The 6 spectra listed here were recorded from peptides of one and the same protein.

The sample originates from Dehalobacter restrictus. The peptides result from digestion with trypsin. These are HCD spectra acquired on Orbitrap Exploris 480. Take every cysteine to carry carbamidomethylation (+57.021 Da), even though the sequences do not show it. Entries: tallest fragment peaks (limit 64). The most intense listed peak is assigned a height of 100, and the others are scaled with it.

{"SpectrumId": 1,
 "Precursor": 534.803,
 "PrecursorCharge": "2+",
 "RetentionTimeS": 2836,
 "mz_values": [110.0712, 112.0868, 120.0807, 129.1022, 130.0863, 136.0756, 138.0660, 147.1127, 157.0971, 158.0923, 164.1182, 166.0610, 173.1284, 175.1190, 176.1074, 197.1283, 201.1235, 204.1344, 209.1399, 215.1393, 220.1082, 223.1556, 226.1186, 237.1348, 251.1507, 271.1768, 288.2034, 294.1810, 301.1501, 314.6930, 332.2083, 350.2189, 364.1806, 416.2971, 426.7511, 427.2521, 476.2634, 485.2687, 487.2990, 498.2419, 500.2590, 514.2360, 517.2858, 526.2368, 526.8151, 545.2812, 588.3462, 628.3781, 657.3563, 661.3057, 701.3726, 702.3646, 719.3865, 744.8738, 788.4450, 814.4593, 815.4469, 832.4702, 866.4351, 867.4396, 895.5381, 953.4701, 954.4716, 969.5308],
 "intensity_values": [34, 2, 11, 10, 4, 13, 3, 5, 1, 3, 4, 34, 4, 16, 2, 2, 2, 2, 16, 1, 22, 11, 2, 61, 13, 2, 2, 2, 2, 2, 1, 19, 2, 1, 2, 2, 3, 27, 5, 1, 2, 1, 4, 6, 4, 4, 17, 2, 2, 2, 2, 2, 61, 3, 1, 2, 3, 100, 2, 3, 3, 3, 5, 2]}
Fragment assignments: 175.12: y_1; 288.20: y_2; 487.30: y_4; 588.35: y_5; 719.39: y_6; 832.47: y_7; 969.53: y_8; 485.27: y_8++; 237.13: b_2; 350.22: b_3; 158.09: y_1-NH3; 271.18: y_2-NH3; 701.37: y_6-H2O; 702.36: y_6-NH3; 814.46: y_7-H2O; 815.45: y_7-NH3; 476.26: y_8-H2O++; 332.21: b_3-H2O; 209.14: a_2; 223.16: HL-CO internal; 251.15: HL internal; 301.15: TAQ internal; 110.07: imm H; 112.09: imm R-NH3
Shortlist:
1) VHLMTAQIR (99%)

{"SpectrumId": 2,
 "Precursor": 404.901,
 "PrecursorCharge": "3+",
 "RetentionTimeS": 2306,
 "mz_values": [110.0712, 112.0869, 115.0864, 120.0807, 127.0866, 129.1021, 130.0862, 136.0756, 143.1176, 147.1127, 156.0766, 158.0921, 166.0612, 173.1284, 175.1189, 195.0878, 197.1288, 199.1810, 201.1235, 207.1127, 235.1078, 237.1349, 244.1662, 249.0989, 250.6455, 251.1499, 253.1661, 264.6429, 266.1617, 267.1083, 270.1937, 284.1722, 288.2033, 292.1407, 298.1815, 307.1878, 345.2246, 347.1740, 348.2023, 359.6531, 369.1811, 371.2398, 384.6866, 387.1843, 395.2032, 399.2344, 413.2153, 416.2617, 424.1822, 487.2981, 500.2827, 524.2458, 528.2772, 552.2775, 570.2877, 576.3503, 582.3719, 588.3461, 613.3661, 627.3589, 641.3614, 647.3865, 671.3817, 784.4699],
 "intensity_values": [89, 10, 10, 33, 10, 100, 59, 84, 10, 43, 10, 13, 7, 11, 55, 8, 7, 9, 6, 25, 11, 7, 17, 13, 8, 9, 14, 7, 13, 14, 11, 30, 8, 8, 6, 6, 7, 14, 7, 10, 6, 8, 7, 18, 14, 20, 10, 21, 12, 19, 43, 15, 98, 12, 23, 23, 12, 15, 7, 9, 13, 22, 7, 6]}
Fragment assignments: 175.12: y_1; 288.20: y_2; 416.26: y_3; 487.30: y_4; 588.35: y_5; 158.09: y_1-NH3; 270.19: y_2-H2O; 399.23: y_3-NH3; 671.38: y_6-CH4SO; 784.47: y_7-CH4SO; 348.20: b_3-NH3; 110.07: imm H; 112.09: imm R-NH3
Shortlist:
1) KVHLM(+15.99)TAQIR (99%)

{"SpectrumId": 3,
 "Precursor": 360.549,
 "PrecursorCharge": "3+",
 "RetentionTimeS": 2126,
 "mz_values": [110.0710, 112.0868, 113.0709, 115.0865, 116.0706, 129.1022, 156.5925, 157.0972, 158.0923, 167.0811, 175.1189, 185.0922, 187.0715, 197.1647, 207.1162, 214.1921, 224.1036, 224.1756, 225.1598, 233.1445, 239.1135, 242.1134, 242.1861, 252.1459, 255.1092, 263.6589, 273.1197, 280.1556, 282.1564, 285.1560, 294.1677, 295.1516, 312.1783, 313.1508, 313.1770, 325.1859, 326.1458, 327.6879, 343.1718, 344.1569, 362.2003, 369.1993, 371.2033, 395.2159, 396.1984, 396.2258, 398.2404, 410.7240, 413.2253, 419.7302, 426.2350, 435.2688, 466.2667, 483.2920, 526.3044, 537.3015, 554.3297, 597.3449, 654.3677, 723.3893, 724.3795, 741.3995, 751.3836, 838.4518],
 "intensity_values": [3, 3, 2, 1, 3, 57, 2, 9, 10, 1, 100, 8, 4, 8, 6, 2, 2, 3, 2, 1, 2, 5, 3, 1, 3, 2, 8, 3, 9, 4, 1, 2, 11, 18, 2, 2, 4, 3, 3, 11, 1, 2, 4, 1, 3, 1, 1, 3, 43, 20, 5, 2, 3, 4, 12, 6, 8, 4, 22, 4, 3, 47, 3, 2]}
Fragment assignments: 175.12: y_1; 312.18: y_2; 156.59: y_2++; 413.23: y_3; 207.12: y_3++; 526.30: y_4; 263.66: y_4++; 597.34: y_5; 654.37: y_6; 327.69: y_6++; 741.40: y_7; 371.20: y_7++; 838.45: y_8; 419.73: y_8++; 280.16: y_8+++; 242.19: b_2; 483.29: b_5; 554.33: b_6; 158.09: y_1-NH3; 294.17: y_2-H2O; 295.15: y_2-NH3; 395.22: y_3-H2O; 396.20: y_3-NH3; 723.39: y_7-H2O; 724.38: y_7-NH3; 362.20: y_7-H2O++; 410.72: y_8-H2O++; 224.18: b_2-H2O; 225.16: b_2-NH3; 466.27: b_5-NH3; 233.14: b_5-H2O++; 537.30: b_6-NH3; 214.19: a_2; 157.10: PS-CO internal; 167.08: PS-H2O internal; 185.09: PS internal; 224.10: PSG-H2O internal; 239.11: TH internal; 242.11: PSG internal; 313.15: PSGA internal; 426.24: PSGAI internal; 110.07: imm H; 112.09: imm R-NH3
Shortlist:
1) KLPSGAITHR (99%)

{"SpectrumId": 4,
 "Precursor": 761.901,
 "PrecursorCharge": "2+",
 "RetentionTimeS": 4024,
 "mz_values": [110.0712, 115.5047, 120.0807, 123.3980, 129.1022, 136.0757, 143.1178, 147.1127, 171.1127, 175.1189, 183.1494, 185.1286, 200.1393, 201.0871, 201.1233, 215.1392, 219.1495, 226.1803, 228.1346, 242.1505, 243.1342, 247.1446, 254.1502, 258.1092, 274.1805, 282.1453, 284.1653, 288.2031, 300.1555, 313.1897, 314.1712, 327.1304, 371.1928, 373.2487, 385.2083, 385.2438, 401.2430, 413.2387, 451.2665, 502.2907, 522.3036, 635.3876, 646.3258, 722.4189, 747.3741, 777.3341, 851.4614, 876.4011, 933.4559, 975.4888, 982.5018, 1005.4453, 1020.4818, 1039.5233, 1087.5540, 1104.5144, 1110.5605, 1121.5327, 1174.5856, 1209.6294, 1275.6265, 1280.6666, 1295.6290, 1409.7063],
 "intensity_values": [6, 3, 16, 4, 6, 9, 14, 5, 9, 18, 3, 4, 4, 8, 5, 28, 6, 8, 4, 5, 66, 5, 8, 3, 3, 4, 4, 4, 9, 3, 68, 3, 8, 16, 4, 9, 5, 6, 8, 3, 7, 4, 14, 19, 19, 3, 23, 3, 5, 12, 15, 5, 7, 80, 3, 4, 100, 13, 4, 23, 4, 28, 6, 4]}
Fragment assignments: 175.12: y_1; 288.20: y_2; 451.27: y_3; 522.30: y_4; 635.39: y_5; 722.42: y_6; 851.46: y_7; 982.50: y_8; 1039.52: y_9; 1110.56: y_10; 1209.63: y_11; 1280.67: y_12; 1409.71: y_13; 243.13: b_2; 314.17: b_3; 413.24: b_4; 215.14: a_2; 385.24: a_4; 143.12: AV-CO internal; 171.11: AV internal; 185.13: LA internal; 201.09: EA internal; 201.12: SL internal; 228.13: VAG internal; 242.15: AVA internal; 282.15: EAV-H2O internal; 300.16: EAV internal; 371.19: EAVA internal; 136.08: imm Y
Shortlist:
1) IEAVAGMESLAYLR (99%)

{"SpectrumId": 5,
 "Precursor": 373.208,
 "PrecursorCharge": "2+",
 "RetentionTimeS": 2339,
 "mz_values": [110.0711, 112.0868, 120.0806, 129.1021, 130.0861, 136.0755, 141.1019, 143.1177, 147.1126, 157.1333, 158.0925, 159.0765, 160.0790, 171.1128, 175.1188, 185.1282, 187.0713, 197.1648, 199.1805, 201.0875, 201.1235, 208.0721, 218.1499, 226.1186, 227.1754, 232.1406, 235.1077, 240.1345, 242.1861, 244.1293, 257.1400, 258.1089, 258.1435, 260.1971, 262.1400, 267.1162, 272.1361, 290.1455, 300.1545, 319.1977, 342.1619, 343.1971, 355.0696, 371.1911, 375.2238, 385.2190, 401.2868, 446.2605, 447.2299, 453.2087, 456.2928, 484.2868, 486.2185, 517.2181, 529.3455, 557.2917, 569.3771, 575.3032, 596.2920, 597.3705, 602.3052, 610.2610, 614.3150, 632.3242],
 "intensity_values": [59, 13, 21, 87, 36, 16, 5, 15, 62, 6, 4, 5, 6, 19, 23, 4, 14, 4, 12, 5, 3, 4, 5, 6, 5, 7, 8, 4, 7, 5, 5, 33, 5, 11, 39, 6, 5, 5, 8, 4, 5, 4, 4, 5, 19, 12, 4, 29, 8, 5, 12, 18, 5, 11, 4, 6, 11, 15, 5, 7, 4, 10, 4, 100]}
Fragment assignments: 147.11: y_1; 262.14: y_2; 375.22: y_3; 446.26: y_4; 575.30: y_5; 632.32: y_6; 171.11: b_2; 300.15: b_3; 371.19: b_4; 129.10: y_1-H2O; 130.09: y_1-NH3; 244.13: y_2-H2O; 557.29: y_5-H2O; 614.32: y_6-H2O; 143.12: a_2; 343.20: a_4; 157.13: AL-CO internal; 159.08: GE-CO internal; 185.13: AL internal; 187.07: GE internal; 201.09: EA internal; 258.11: GEA internal
Shortlist:
1) LGEALDK (99%)

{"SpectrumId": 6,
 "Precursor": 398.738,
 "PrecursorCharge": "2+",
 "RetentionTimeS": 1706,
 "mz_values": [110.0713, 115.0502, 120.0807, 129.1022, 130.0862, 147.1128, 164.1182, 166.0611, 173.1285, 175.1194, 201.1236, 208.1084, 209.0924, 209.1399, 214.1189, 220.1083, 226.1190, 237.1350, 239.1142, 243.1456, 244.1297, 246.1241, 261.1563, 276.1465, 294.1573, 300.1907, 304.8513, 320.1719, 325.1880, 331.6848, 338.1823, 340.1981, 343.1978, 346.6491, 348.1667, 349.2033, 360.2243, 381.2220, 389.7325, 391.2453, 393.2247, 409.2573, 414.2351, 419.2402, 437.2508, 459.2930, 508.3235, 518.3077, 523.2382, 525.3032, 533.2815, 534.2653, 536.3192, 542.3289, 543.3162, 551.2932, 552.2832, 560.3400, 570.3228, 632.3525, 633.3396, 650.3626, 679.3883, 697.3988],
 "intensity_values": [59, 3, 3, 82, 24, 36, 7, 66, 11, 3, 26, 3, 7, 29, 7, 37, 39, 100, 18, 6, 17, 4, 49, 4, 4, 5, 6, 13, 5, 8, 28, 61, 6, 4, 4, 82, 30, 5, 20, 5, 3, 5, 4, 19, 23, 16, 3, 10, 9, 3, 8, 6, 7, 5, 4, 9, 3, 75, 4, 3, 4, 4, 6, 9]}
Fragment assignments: 147.11: y_1; 261.16: y_2; 360.22: y_3; 459.29: y_4; 560.34: y_5; 697.40: y_6; 349.20: y_6++; 237.14: b_2; 338.18: b_3; 437.25: b_4; 536.32: b_5; 650.36: b_6; 129.10: y_1-H2O; 130.09: y_1-NH3; 243.15: y_2-H2O; 244.13: y_2-NH3; 343.20: y_3-NH3; 542.33: y_5-H2O; 543.32: y_5-NH3; 679.39: y_6-H2O; 340.20: y_6-H2O++; 320.17: b_3-H2O; 419.24: b_4-H2O; 518.31: b_5-H2O; 632.35: b_6-H2O; 633.34: b_6-NH3; 209.14: a_2; 409.26: a_4; 508.32: a_5; 389.73: parent-H2O++; 173.13: TV-CO internal; 201.12: TV internal; 214.12: VN internal; 239.11: HT internal; 300.19: TVV internal; 414.24: TVVN internal; 110.07: imm H
Shortlist:
1) VHTVVNK (99%)

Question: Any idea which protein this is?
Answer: Alanine--tRNA ligase (alaS, A0A857DI90).

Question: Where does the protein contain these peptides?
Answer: KLPSGAITHR (523-532), VHTVVNK (546-552), IEAVAGMESLAYLR (693-706), KVHLMTAQIR (729-738), VHLMTAQIR (730-738), LGEALDK (858-864).

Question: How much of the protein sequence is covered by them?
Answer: Covered residues: 48/877 (5%).